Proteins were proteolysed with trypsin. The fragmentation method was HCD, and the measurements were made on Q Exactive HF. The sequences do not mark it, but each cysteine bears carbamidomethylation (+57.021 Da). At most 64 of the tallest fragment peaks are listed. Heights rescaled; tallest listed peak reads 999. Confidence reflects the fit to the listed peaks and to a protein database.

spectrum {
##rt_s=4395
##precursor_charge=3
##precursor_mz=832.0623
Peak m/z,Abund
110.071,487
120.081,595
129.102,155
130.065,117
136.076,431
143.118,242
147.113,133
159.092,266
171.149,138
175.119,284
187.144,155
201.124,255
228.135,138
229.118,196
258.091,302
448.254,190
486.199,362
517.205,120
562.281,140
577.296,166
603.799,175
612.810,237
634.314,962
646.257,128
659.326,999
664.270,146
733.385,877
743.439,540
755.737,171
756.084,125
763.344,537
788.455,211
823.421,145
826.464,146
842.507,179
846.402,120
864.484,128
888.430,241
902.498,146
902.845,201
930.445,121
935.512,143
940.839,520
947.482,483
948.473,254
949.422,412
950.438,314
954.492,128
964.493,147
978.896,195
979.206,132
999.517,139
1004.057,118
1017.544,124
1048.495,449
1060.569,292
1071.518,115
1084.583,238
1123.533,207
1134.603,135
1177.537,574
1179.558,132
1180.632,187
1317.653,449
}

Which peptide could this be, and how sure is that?
DYHTFVWVEPCLDVVGESVSR
Assignment confidence: 0.99
Close rivals: none found

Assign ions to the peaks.
y1 at 175.12, y4 at 448.25, y5 at 577.30, y6 at 634.31, y7 at 733.39, y9 at 947.48, y10 at 1060.57, y12 at 1317.65, y12(2+) at 659.33, b4 at 517.21, b5 at 664.27, b6 at 763.34, b7 at 949.42, b8 at 1048.50, b9 at 1177.54, y9-NH3 at 930.45, b5-H2O at 646.26, b16-H2O(2+) at 950.44, VE-CO internal at 201.12, VE internal at 229.12, PC internal at 258.09, VEPC internal at 486.20, Imm-H at 110.07, Imm-F at 120.08, Imm-Y at 136.08, Imm-W at 159.09

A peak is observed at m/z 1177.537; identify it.
The annotation at m/z 1177.537 is b9, which stands for the first 9 residues (DYHTFVWVE), charge 1+.

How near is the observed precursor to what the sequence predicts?
m/z calculated: 832.0618. Resulting error: +0.6 ppm.

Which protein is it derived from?
Tax1-binding protein 1-like B (SMAX5B_020648, A0A2U9CU13), residues 60 to 80; the same sequence is also encoded elsewhere (other genes: 2).